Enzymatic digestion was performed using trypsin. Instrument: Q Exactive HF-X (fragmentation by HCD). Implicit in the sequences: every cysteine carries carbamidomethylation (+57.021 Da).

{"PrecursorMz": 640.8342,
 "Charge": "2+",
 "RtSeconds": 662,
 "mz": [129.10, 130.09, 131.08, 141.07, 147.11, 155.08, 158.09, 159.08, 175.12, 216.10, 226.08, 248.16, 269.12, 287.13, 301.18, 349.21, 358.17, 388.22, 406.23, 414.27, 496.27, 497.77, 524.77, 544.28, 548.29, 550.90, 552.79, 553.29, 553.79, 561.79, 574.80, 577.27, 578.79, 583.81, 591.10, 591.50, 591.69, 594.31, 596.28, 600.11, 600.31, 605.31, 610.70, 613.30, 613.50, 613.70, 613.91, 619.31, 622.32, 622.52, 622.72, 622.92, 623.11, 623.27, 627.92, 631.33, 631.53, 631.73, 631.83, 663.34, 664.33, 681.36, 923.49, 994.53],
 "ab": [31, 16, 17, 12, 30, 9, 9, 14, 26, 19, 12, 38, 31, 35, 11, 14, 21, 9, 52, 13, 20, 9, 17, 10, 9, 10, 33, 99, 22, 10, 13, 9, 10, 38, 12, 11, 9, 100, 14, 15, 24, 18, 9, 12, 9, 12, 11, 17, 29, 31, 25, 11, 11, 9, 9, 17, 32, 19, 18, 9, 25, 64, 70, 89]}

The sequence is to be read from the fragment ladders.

The precursor, m/z 640.8342 with charge state 2+, has neutral mass 1279.654 Da.

From the C-terminus, the y series, with water plus one proton (19.018) as its origin:
y1 147.11: +128.09 = K
y2 248.16: +101.05 = T
y3 349.21: +101.05 = T
y4 406.23: +57.02 = G
y5 553.29: +147.06 = F
y6 681.36: +128.07 = Q
y(n) 923.49: +242.13 = possibly E + L/I, or K + N (order not shown)
y(n) 994.53: +71.04 = A
Delta mass, final y ion to intact peptide (MH+): 286.13 = a stretch of undetermined residues

b ions: N-terminus first, starting mass one proton (1.007):
b2 159.08: +158.07 = possibly A + S, or G + T (order not shown)
b3 287.13: +128.05 = Q
b4 358.17: +71.04 = A
b(n) 600.31: +242.14 = possibly E + L/I, or K + N (order not shown)

Partial sequence: <158.07>QA<242.14>QFGTTK.

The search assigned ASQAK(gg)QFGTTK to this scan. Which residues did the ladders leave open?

158.07: AS, 158.069 by calculation
242.14: K(gg), 242.138 by calculation
Total: 1279.652 Da calculated, 1279.654 Da from the precursor.

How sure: 99%
Annotated peaks: 129.10 = y1-H2O, 130.09 = y1-NH3, 131.08 = a2, 141.07 = b2-H2O, 147.11 = y1, 159.08 = b2, 216.10 = int SQ, 248.16 = y2, 269.12 = b3-H2O, 287.13 = b3, 349.21 = y3, 358.17 = b4, 388.22 = y4-H2O, 406.23 = y4, 497.77 = y8(2+), 552.79 = y9-H2O(2+), 553.29 = y5, 561.79 = y9(2+), 600.31 = b5, 605.31 = y10(2+), 631.83 = precursor-H2O(2+), 663.34 = y6-H2O, 664.33 = y6-NH3, 681.36 = y6, 923.49 = y7, 994.53 = y8